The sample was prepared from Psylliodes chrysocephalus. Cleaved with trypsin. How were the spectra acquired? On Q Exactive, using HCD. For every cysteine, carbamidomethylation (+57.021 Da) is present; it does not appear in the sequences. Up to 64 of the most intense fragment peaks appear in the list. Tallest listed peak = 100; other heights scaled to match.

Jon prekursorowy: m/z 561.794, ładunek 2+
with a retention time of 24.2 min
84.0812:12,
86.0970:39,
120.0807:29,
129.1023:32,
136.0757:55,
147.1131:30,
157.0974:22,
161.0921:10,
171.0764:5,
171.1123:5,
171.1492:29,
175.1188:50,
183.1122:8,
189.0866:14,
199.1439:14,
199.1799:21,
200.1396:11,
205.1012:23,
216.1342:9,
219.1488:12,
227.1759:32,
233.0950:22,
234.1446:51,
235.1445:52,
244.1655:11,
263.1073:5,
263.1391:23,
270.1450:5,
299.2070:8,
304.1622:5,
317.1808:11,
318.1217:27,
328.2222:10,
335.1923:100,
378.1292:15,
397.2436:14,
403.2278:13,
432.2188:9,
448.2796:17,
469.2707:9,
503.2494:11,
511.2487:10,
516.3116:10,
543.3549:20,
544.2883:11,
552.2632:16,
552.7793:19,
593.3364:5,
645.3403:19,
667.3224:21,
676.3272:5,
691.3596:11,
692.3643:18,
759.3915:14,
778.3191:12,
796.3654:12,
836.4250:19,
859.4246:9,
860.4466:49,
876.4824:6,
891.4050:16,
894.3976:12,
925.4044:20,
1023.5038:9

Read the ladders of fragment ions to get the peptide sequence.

The precursor is at m/z 561.794, its charge is 2+, and its neutral mass is 1121.573 Da.

y-ion series, C-terminus onward, starting at 19.018 (water plus a proton):
y1 175.1188: +156.1010 = R
y2 304.1622: +129.0434 = E
y3 403.2278: +99.0656 = V
y4 516.3116: +113.0838 = L/I
y6 759.3915: +243.0799 = maybe D + Q, or E + N; order not shown
y7 860.4466: +101.0551 = T
y8 1023.5038: +163.0572 = Y
Gap from the last y ion to MH+: 99.08 = V

That gives VYT<gap 243.0799>LVER; these steps do not settle the rest. Mass does not tell L from I, so L stands for either.

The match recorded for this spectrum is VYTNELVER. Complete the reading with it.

243.0799 = NE (calculated 243.086)
The whole peptide comes to 1121.572 Da, against 1121.573 measured.

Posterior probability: 0.99
Peak identities: 175.1188 [y1]; 304.1622 [y2]; 403.2278 [y3]; 516.3116 [y4]; 759.3915 [y6]; 860.4466 [y7]; 1023.5038 [y8]; 263.1391 [b2]; 503.2494 [y8-H2O^2]; 235.1445 [a2]; 552.7793 [precursor-H2O^2]; 86.0970 [L/I immonium]; 136.0757 [Y immonium]